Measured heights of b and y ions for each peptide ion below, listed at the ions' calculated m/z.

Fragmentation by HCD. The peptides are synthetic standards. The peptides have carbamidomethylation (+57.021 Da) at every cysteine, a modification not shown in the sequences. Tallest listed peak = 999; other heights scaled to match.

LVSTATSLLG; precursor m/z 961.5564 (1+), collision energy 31
189.123 157 y2
213.160 842 b2
300.192 490 b3
401.239 196 b4
472.277 999 b5
573.324 725 b6
660.356 627 b7
773.440 705 b8
886.524 255 b9

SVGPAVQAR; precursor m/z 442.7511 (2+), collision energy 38
175.119 240 y1
187.108 190 b2
244.129 40 b3
246.156 90 y2
321.190 210 y6^2
341.182 10 b4
349.701 20 y7^2
374.215 310 y3
473.283 430 y4
544.320 759 y5
641.373 250 y6
698.394 999 y7

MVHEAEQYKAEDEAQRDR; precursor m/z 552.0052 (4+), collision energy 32
175.119 175 y1
231.116 70 b2
323.175 175 y5^2
368.175 158 b3
387.696 403 y6^2
406.534 53 y10^3
445.210 123 y7^2
460.888 53 y11^3
497.218 53 b4
503.574 35 y12^3
509.731 105 y8^2
545.250 754 y9^2
546.589 35 y13^3
568.255 35 b5
570.268 158 y14^3
609.297 350 y10^2
613.282 228 y15^3
658.968 999 y16^3
690.829 228 y11^2
691.991 88 y17^3
697.297 88 b6
716.314 35 b12^2
754.858 88 y12^2
774.385 35 y6
819.379 105 y13^2
825.356 70 b7
854.898 280 y14^2
919.419 210 y15^2
988.419 35 b8

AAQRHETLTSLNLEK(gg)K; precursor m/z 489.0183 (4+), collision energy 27
143.081 10 b2
147.113 60 y1
271.140 10 b3
282.654 20 b5^2
316.192 90 y4^2
347.175 90 b6^2
373.214 50 y5^2
389.251 310 y2
397.699 150 b7^2
427.241 20 b4
454.241 240 b8^2
504.765 330 b9^2
518.293 529 y3
548.281 999 b10^2
564.300 50 b5
604.823 230 b11^2
631.377 460 y4
661.844 789 b12^2
693.343 50 b6
718.386 50 b13^2
745.420 300 y5
782.908 40 b14^2
794.390 30 b7
907.474 60 b8
1008.522 20 b9
1095.554 20 b10